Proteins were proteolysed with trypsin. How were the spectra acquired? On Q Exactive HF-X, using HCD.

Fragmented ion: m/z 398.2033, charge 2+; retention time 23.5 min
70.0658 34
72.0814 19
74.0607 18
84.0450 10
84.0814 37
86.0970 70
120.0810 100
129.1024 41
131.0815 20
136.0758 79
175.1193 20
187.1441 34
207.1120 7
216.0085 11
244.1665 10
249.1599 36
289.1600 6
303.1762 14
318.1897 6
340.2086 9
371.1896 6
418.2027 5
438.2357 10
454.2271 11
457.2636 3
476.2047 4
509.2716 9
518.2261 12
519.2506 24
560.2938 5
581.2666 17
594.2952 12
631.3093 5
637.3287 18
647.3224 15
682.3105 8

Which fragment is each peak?
175.1193 is y1, 303.1762 is y3, 418.2027 is y4, 519.2506 is y5, 682.3105 is y6, 249.1599 is a2, 74.0607 is Imm-T, 86.0970 is Imm-L/I, 136.0758 is Imm-Y

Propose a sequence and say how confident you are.
1) IYTDAGR - very high, 99%